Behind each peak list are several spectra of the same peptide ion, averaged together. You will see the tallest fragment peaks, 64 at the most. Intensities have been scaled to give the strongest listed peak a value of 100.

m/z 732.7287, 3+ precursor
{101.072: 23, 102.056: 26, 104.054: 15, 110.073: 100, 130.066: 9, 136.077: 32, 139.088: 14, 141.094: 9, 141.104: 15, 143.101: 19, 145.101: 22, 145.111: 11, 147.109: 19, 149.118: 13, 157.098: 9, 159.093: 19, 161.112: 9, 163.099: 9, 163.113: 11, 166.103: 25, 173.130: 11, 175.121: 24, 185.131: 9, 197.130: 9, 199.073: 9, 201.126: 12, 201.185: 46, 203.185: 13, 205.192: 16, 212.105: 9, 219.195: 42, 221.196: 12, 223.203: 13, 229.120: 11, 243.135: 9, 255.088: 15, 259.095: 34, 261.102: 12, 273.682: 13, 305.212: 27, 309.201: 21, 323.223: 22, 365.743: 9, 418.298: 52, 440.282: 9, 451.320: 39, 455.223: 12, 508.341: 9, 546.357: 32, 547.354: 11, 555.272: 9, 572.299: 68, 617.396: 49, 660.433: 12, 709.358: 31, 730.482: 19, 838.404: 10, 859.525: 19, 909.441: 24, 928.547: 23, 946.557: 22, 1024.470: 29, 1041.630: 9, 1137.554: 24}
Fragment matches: 175.121 -> y1 | 572.299 -> y4 | 709.358 -> y5 | 838.404 -> y6 | 909.441 -> y7 | 455.223 -> y7++ | 1024.470 -> y8 | 1137.554 -> y9 | 418.298 -> b1 | 546.357 -> b2 | 617.396 -> b3 | 730.482 -> b4 | 859.525 -> b5 | 946.557 -> b6 | 555.272 -> y4-NH3 | 928.547 -> b6-H2O | 1041.630 -> b7-H2O | 173.130 -> internal-SI-CO | 185.131 -> internal-AL | 201.126 -> internal-SI | 212.105 -> internal-PN | 229.120 -> internal-LD | 243.135 -> internal-LE | 101.072 -> imm. Q | 102.056 -> imm. E | 110.073 -> imm. H | 159.093 -> imm. W | 305.212 -> cleaved tag | 547.354 -> b2 isotope
Leading candidate: [iTRAQ8plex]-IQALESILDAEHPNWR (secure)
Mods: an iTRAQ 8-plex tag on the N-terminus; Molecular formula: C91[13C]7H154N27[15N]O29; Calculated mass: 2195.1642 Da; Share of listed intensity explained: 55%; Bonds covered: 13 of 15; Source protein: Phage shock protein B (pspB, P0AFM9); Organism: Escherichia coli; Stretches of unproven order: P13-W15

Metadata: Sampled organism(s): Escherichia coli. Ions fragmented via HCD.